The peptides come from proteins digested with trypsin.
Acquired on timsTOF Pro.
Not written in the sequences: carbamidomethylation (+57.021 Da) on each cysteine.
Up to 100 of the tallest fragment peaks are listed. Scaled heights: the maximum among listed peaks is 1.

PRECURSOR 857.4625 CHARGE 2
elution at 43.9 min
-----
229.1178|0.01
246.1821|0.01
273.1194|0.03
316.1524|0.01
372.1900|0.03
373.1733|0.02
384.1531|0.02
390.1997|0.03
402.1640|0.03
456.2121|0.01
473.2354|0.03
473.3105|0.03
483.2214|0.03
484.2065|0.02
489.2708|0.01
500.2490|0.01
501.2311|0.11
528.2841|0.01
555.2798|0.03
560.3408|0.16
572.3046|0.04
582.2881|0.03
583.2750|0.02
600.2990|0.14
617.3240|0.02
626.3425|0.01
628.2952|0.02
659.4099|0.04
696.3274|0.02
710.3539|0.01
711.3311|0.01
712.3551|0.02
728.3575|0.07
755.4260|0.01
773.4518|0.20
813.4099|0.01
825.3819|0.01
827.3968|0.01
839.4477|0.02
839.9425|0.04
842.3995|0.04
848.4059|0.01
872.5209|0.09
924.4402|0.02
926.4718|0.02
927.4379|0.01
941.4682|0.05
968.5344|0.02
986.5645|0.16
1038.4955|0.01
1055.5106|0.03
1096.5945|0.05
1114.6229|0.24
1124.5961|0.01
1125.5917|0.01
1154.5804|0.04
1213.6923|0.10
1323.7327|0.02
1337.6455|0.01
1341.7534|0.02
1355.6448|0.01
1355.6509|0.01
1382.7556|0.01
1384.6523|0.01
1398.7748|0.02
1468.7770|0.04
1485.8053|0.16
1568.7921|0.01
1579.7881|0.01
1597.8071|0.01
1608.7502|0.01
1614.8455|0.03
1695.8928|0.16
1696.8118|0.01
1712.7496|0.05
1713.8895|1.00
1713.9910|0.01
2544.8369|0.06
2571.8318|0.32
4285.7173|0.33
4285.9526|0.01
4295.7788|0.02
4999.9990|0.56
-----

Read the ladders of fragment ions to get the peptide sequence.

For the precursor at m/z 857.4625 in charge state 2+, the neutral mass is 1712.910 Da.

y-ion ladder, read starting at the C-terminus, from H2O plus a proton (19.018):
y2 246.1821: +227.1643 = maybe K + V; order not shown
y4 473.3105: +227.1284 = maybe A + R, or L/I + N, or Q + V; order not shown
y5 560.3408: +87.0303 = S
y6 659.4099: +99.0691 = V
y7 773.4518: +114.0419 = N
y8 872.5209: +99.0691 = V
y9 986.5645: +114.0436 = N
y10 1114.6229: +128.0584 = Q
y11 1213.6923: +99.0694 = V
y12 1341.7534: +128.0611 = Q
y13 1398.7748: +57.0214 = G
y14 1485.8053: +87.0305 = S
y15 1614.8455: +129.0402 = E
Remainder from the last y ion to MH+: 99.07 = V

Take a proton (1.007) as the start and read the b series from the N-terminus:
b2 229.1178: +228.1105 = maybe D + L/I, or E + V, or M + P; order not shown
b3 316.1524: +87.0346 = S
b4 373.1733: +57.0209 = G
b5 501.2311: +128.0578 = Q
b6 600.2990: +99.0679 = V
b7 728.3575: +128.0585 = Q
b8 842.3995: +114.0420 = N
b9 941.4682: +99.0687 = V
b10 1055.5106: +114.0424 = N
b11 1154.5804: +99.0698 = V
b13 1355.6509: +201.0705 = maybe N + S; order not shown
Step from the final b ion to the whole peptide (MH+ - H2O): 340.26 = a gap, left open

Given the precursor mass, the b ion at 1355.6509 and the y ion at 473.3105 break bonds that are 114.04 apart: N
Given the precursor mass, the b ion at 1355.6509 and the y ion at 246.1821 break bonds that are 113.09 apart: L/I

The steps fix VESGQVQNVNVSNL<227.1643>, where a mass stands for residues that they leave open. Read L as L or I.

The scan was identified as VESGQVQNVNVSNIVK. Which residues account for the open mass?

VK weighs 227.163, for the gap of 227.1643.
Total: 1712.906 Da calculated, 1712.910 Da from the precursor.

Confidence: 99%
Annotated peaks: 246.1821 y2 +VK, 473.3105 y4 +NI, 560.3408 y5 +S, 659.4099 y6 +V, 773.4518 y7 +N, 872.5209 y8 +V, 986.5645 y9 +N, 1114.6229 y10 +Q, 1213.6923 y11 +V, 1341.7534 y12 +Q, 1398.7748 y13 +G, 1485.8053 y14 +S, 1614.8455 y15 +E, 229.1178 b2 +VE, 316.1524 b3 +S, 373.1733 b4 +G, 501.2311 b5 +Q, 600.2990 b6 +V, 728.3575 b7 +Q, 842.3995 b8 +N, 941.4682 b9 +V, 1055.5106 b10 +N, 1154.5804 b11 +V, 1355.6509 b13 +SN, 1323.7327 y12-H2O, 1468.7770 y14-NH3, 1597.8071 y15-NH3, 483.2214 b5-H2O, 484.2065 b5-NH3, 582.2881 b6-H2O, 583.2750 b6-NH3, 710.3539 b7-H2O, 711.3311 b7-NH3, 825.3819 b8-NH3, 924.4402 b9-NH3, 1038.4955 b10-NH3, 1337.6455 b13-H2O, 473.2354 a5, 572.3046 a6, 273.1194 int. SGQ, 372.1900 int. SGQV, 402.1640 int. ESGQ